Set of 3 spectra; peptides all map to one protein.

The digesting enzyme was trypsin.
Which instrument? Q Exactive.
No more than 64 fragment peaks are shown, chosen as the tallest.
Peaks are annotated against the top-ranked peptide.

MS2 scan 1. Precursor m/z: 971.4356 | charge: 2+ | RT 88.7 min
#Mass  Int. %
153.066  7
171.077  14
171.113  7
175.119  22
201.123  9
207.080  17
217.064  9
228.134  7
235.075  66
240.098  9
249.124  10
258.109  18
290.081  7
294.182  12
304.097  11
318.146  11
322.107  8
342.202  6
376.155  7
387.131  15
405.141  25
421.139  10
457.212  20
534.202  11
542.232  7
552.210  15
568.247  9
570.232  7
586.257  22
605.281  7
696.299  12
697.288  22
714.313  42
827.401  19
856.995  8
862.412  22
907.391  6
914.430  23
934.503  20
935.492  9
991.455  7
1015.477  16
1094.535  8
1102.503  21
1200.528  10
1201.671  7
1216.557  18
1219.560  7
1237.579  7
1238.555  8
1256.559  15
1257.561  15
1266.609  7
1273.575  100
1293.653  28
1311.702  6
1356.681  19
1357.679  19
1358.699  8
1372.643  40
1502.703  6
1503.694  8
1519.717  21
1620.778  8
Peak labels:
* 171.077 = b2-64
* 201.123 = SI internal
* 207.080 = a2
* 217.064 = b2-18
* 235.075 = b2
* 249.124 = TF internal
* 258.109 = b3-64
* 294.182 = y2
* 304.097 = b3-18
* 322.107 = b3
* 405.141 = b4-18
* 421.139 = QEM[Dioxidation] internal
* 457.212 = y3
* 552.210 = b5-18
* 568.247 = y4-18
* 586.257 = y4
* 696.299 = y5-18
* 697.288 = y5-17
* 714.313 = y5
* 827.401 = y6
* 914.430 = y7
* 1015.477 = y8
* 1102.503 = y9
* 1216.557 = y10
* 1256.559 = y11-17
* 1257.561 = y11-17 isotope
* 1273.575 = y11
* 1372.643 = y12
* 1519.717 = y13
Shortlist: {"M[Oxidation]SSTFVGNSTSIQEM[Dioxidation]FK": 0.90}

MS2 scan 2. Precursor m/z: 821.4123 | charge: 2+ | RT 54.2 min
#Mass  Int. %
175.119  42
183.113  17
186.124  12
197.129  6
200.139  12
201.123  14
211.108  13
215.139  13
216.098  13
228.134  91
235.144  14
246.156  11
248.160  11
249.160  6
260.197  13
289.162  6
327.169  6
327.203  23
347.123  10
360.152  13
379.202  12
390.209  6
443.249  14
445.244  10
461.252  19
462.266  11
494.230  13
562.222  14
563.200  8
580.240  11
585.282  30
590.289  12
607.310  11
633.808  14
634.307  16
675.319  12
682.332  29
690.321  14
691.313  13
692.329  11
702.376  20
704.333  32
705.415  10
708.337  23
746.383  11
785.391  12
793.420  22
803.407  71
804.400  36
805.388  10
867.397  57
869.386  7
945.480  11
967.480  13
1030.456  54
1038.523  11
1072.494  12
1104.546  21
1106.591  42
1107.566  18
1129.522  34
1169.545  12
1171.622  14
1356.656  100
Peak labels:
* 175.119 = y1
* 216.098 = TGG internal
* 289.162 = y3
* 327.203 = INV internal
* 390.209 = y4
* 590.289 = y6
* 704.333 = y7
* 867.397 = y8
* 1030.456 = y9
* 1129.522 = y10
* 1356.656 = y12
Shortlist: {"ERINVYYNEATGGR": 0.99}

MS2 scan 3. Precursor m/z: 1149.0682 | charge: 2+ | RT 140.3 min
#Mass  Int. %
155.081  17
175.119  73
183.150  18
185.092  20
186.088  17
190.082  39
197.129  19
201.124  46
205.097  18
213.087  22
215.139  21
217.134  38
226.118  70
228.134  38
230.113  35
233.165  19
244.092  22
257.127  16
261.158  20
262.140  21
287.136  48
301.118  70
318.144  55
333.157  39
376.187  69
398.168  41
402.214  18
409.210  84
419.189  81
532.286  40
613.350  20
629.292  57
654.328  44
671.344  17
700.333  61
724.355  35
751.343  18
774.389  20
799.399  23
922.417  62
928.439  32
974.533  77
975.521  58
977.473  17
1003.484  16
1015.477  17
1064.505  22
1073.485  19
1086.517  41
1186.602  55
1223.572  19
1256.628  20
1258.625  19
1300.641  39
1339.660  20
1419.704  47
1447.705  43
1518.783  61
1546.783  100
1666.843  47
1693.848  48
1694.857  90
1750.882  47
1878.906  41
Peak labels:
* 186.088 = GAG internal
* 190.082 = y2
* 226.118 = b3
* 230.113 = TGA internal
* 244.092 = y3-17
* 287.136 = GQT internal
* 301.118 = y4-17
* 318.144 = y4
* 333.157 = FGQ internal
* 419.189 = y5
* 654.328 = b7-17
* 671.344 = b7
* 724.355 = b13^2
* 751.343 = y8
* 974.533 = b9
* 1186.602 = b11
* 1300.641 = b12
* 1447.705 = b13
* 1518.783 = a14
* 1546.783 = b14
* 1693.848 = b15
* 1694.857 = b15 isotope
* 1750.882 = b16
* 1878.906 = b17
Shortlist: {"AGPFGQLFRPDNFVFGQTGAGN": 0.99}

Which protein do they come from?
Tubulin beta chain (A1YZ12).

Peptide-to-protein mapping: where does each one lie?
ERINVYYNEATGGR (30-43), AGPFGQLFRPDNFVFGQTGAGN (63-84), MSSTFVGNSTSIQEMFK (348-364).

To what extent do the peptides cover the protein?
53/394 residues (13%).